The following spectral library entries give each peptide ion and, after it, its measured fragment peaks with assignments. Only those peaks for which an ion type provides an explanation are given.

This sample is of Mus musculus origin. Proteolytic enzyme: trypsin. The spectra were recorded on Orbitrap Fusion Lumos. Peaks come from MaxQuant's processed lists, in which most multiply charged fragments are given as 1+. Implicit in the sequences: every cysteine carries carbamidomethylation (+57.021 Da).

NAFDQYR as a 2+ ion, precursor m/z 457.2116
120.081; 0.107 = immonium F
136.076; 0.034 = immonium Y
158.092; 0.334 = a2
175.119; 0.060 = y1
186.087; 0.161 = b2
333.156; 0.059 = b3
338.182; 0.044 = y2
449.216; 0.040 = y3-NH3
466.240; 0.196 = y3
581.267; 0.467 = y4
728.336; 1.000 = y5
799.374; 0.106 = y6
Match confidence: high